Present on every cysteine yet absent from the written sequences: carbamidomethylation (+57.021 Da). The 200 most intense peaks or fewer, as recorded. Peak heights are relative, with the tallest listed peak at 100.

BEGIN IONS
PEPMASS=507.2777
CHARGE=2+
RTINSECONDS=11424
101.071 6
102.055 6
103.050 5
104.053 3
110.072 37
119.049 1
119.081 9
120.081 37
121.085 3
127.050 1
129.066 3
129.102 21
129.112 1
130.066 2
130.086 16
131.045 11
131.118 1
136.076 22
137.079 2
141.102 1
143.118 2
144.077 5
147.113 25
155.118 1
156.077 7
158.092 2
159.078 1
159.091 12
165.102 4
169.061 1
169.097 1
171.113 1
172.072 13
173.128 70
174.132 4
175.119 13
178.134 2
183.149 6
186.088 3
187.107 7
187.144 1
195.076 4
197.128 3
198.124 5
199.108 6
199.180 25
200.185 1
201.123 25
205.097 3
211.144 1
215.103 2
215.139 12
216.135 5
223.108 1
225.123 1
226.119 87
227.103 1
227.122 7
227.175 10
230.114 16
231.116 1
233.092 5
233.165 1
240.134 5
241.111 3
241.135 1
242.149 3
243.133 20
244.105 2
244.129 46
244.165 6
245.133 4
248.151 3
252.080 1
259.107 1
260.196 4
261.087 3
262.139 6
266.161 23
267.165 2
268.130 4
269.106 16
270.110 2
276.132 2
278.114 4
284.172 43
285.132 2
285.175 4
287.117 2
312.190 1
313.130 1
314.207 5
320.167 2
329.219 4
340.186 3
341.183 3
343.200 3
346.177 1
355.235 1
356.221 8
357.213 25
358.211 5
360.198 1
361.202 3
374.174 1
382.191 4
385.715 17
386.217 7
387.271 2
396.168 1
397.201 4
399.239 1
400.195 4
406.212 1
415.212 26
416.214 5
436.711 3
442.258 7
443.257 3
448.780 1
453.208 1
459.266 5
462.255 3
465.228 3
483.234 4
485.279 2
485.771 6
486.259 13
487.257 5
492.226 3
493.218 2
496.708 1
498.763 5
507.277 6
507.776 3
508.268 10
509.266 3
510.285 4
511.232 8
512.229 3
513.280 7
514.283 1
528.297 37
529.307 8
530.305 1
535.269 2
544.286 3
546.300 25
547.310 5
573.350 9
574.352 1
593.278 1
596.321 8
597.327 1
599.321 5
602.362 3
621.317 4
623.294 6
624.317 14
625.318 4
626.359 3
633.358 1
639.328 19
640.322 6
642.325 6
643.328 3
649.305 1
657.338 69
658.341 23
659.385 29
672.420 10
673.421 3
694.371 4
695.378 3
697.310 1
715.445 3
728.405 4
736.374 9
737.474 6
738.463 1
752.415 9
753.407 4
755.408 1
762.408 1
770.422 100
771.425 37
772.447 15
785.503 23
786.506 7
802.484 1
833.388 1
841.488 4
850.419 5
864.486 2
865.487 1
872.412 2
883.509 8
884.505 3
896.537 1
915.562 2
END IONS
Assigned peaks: 147.11 y1, 284.17 y2, 415.21 y3, 528.30 y4, 657.34 y5, 770.42 y6, 385.72 y6^2, 883.51 y7, 442.26 y7^2, 131.05 b1, 244.13 b2, 357.21 b3, 486.26 b4, 129.10 y1-18, 130.09 y1-17, 266.16 y2-18, 397.20 y3-18, 510.29 y4-18, 639.33 y5-18, 320.17 y5-18^2, 752.42 y6-18, 226.12 b2-18, 103.05 a1, 216.14 a2, 329.22 a3, 498.76 p-17^2, 507.28 p^2, 199.18 internal-IL-28, 215.14 internal-LE-28, 225.12 internal-LE-18, 227.18 internal-IL, 241.11 internal-MH-28, 243.13 internal-LE, 245.13 internal-IM, 269.11 internal-MH, 374.17 internal-EIM, 382.19 internal-IMH, 487.26 internal-LEIM, 511.23 internal-EIMH, 102.06 imm E, 110.07 imm H, 200.19 internal-IL-28 M+1, 227.12 b2-18 M+1, 267.17 y2-18 M+1, 270.11 internal-MH M+1, 285.18 y2 M+1, 386.22 y6^2 M+1, 416.21 y3 M+1, 507.78 p^2 M+1, 658.34 y5 M+1, 771.43 y6 M+1, 884.51 y7 M+1
Peptide: [Carbamyl]-SILEIMHK (0.99)
Modified residues: carbamylation on the N-terminus | Chemical formula: C44H76N12O13S | Theoretical neutral mass: 1012.5376 Da | Mass error: +3.2 ppm | Intensity explained: 54% | Source protein: Insulin-like growth factor 2 mRNA-binding protein 3 (IGF2BP3, O00425) | Protein positions: 259-266 | Measured neutral mass: 1012.541 Da

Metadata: The sample was prepared from Homo sapiens. Sample conditions: material: cell line; strain: SNU119. The proteins were cleaved with trypsin. Frag. method: HCD.